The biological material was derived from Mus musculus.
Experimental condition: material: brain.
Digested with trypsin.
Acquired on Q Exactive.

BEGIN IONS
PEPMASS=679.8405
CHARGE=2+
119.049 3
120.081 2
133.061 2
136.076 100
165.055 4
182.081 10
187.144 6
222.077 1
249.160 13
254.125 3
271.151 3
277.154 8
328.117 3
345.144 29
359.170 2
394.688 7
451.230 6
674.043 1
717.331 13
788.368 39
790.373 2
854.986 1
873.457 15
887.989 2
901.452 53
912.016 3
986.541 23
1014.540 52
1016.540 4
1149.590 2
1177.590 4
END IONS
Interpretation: NRPSFDAILYY
P(correct): 0.99
Modified residues: none | Monoisotopic mass: 1357.6667 Da | Mass error: -0.2 ppm | Intensity explained: 92% | Backbone bonds with an ion: 6 of 10 | Precursor neutral mass: 1357.666 Da
Fragment matches: 120.081 -> imm. F; 136.076 -> imm. Y; 182.081 -> y1+; 249.160 -> internal-LY-CO; 254.125 -> b2-NH3+; 271.151 -> b2+; 277.154 -> internal-LY; 345.144 -> y2+; 359.170 -> b6++; 394.688 -> b7++; 451.230 -> b8++; 717.331 -> b6+; 788.368 -> b7+; 873.457 -> a8+; 901.452 -> b8+; 986.541 -> a9+; 1014.540 -> b9+; 1177.590 -> b10+